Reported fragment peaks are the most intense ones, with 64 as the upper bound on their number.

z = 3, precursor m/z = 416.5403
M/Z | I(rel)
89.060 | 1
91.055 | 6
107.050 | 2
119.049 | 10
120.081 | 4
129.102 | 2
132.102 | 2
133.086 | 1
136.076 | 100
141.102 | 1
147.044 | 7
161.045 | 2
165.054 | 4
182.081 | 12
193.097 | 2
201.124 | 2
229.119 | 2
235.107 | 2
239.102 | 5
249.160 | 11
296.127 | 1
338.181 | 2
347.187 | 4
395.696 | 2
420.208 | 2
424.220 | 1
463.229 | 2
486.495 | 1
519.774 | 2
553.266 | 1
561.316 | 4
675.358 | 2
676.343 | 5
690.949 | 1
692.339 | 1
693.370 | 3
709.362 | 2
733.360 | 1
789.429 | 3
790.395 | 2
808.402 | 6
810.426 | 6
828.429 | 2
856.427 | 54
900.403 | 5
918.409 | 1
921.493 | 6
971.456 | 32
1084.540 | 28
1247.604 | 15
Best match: YLDFREKGGY
Estimated probability: 0.99
Other contenders: nothing close
Mods: none
Formula: C58H82N14O17
Explained intensity: 74%
Cleavages seen: 9 of 9
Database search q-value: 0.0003
Protein match: Glutathione-specific gamma-glutamylcyclotransferase 2 (CHAC2, Q8WUX2)
Ion assignments: 120.081: F immonium | 136.076: Y immonium | 182.081: y1 | 201.124: int LD-CO | 229.119: int LD | 239.102: y2 | 249.160: a2 | 296.127: y3 | 420.208: y7-NH3(2+) | 424.220: y4 | 553.266: y5 | 561.316: int FREK | 692.339: y6-NH3 | 709.362: y6 | 856.427: y7 | 971.456: y8 | 1084.540: y9 | 1247.604: p

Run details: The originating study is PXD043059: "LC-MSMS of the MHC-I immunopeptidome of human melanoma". Taxon: Homo sapiens. The sample: extract: MHC class I immunoprecipitated peptides. Protease digestion: not performed. The peptides were measured on orbitrap.